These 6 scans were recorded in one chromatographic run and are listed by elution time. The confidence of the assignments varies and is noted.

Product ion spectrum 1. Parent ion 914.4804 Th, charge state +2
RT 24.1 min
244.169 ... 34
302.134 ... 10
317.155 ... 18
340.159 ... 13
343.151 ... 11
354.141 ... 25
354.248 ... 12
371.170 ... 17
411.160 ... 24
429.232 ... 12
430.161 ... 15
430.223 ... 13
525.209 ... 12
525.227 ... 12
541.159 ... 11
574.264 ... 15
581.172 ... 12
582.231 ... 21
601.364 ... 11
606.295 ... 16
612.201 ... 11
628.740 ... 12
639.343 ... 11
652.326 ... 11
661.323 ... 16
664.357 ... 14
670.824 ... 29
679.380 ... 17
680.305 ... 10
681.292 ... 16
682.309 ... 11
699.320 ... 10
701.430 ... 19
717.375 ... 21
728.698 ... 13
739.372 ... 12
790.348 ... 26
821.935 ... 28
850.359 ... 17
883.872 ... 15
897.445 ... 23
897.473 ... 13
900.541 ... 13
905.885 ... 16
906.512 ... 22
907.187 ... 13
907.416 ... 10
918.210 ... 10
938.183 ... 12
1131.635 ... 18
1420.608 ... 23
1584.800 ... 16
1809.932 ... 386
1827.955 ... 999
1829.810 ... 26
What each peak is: 244.169: y2, 701.430: y6, 821.935: y17++, 371.170: b4, 1584.800: b17, 354.141: b4-NH3, 411.160: b5-NH3, 525.209: b6-NH3, 582.231: b7-NH3, 680.305: b8-H2O, 681.292: b8-NH3, 1827.955: prec
Putative peptide: QGGQGNGVGSSVVTEVKPK - tentative, 60%

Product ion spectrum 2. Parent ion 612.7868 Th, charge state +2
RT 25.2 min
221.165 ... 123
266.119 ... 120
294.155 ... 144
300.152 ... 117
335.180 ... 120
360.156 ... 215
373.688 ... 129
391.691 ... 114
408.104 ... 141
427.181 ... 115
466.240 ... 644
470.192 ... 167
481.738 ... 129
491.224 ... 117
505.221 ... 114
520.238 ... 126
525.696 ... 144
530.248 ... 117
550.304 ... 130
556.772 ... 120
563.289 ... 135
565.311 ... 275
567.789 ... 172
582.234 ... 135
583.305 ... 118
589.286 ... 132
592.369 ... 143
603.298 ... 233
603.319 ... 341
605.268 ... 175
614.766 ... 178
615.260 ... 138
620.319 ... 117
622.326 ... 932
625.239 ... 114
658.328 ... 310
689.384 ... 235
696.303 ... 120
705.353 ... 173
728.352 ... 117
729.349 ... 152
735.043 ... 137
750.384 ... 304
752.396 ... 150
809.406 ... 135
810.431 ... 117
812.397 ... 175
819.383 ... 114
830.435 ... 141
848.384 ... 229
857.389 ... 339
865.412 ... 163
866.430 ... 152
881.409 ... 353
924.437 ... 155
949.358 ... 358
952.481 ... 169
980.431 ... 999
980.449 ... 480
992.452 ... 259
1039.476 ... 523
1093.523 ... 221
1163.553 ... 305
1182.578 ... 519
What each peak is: 565.311: y4, 622.326: y5, 865.412: y7, 980.449: y8, 360.156: b3, 848.384: y7-NH3, 530.248: y9-H2O++
Putative peptide: FPDQDGFDRK - good, 90%

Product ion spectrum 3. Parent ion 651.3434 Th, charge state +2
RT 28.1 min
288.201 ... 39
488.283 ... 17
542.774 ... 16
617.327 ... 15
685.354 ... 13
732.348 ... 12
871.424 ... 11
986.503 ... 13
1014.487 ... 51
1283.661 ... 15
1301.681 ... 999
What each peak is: 288.201: y2, 488.283: y4, 617.327: y5, 685.354: b6, 1014.487: b9, 542.774: y9-H2O++, 1301.681: prec
Putative peptide: KAEREAEEAIR - good, 90%

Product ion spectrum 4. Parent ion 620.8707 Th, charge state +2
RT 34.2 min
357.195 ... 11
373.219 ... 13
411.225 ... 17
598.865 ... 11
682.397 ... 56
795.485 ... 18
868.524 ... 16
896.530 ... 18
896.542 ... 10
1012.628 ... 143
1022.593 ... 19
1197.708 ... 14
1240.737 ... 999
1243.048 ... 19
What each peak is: 373.219: y3, 1012.628: y9, 868.524: b8, 682.397: y6-NH3, 795.485: y7-NH3, 896.530: y8-NH3, 411.225: b4-H2O, 1240.737: prec
Putative peptide: LDVTLGLRPTR - tentative, 60%

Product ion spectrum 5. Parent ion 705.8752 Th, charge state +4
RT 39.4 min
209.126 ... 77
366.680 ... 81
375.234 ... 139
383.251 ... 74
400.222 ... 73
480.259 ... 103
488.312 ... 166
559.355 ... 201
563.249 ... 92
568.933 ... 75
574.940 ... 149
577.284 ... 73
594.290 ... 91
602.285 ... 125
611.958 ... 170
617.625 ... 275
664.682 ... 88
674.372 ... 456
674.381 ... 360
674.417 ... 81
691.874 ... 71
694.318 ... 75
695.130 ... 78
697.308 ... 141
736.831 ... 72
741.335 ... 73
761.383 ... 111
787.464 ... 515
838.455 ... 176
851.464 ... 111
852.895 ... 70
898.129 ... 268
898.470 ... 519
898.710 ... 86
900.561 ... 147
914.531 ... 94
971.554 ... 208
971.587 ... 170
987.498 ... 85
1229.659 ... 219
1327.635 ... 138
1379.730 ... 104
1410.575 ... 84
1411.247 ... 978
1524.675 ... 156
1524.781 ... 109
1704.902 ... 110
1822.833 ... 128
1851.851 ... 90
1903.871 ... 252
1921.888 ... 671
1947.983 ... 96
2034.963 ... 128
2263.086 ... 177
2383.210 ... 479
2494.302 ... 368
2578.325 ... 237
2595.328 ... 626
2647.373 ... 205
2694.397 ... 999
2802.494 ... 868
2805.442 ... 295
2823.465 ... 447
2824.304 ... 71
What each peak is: 577.284: y10++, 1379.730: y12, 1704.902: y15, 761.383: y19+++, 2494.302: y21, 2595.328: y22, 898.129: y23+++, 2578.325: y22-NH3, 209.126: b2-NH3, 898.470: y23+++ M+1
Putative peptide: KPTLVYEERPVELLYSTGADRLDR - good, 90%
Probably mixed in: VSGHVVNAGDGQHEHPTQALLDALSIR (4+, m/z 706.11): 375.234: y3, 480.259: b5, 559.355: y5, 674.381: y6, 787.464: y7, 971.587: y9, 1921.888: b19, 2034.963: b20, 2263.086: b22

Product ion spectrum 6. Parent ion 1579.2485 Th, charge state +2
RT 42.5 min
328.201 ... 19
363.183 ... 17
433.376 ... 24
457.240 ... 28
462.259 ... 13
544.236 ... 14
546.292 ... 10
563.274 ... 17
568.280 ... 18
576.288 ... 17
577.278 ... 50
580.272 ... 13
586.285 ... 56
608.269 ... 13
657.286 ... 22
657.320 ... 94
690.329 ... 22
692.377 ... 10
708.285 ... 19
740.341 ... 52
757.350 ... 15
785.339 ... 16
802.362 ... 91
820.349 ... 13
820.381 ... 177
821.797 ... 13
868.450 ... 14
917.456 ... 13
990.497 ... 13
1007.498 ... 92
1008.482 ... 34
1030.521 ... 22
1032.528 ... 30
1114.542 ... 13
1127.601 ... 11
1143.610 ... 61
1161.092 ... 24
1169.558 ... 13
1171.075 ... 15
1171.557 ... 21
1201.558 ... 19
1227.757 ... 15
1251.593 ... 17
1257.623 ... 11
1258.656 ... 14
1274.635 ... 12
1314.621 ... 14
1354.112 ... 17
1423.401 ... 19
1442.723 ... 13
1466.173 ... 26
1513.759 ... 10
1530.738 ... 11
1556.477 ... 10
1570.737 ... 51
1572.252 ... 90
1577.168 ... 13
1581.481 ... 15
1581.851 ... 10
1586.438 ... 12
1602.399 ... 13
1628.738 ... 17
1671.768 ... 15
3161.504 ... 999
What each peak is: 363.183: y3, 577.278: y5, 740.341: y6, 1007.498: y9, 1314.621: y12, 1628.738: y15, 1169.558: y23++, 457.240: b4, 586.285: b5, 657.320: b6, 820.381: b7, 1030.521: b9, 1143.610: b10, 1442.723: b14, 568.280: b5-H2O, 802.362: b7-H2O, 1570.737: prec-NH3++
Putative peptide: NLTQEAYPILGGNASP(+15.99)SNSGYPAVYDVMGR - good, 90%

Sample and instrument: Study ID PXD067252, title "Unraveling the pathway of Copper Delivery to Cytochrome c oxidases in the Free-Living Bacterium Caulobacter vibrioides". The sample originates from Caulobacter vibrioides NA1000. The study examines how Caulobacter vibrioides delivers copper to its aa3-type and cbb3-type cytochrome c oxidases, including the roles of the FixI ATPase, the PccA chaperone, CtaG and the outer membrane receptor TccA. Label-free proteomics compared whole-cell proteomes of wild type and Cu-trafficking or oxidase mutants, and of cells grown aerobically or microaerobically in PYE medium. The sample: strain: NA1000; material: whole cells. The enzyme used for digestion was trypsin. The mass spectrometer was timsTOF Pro.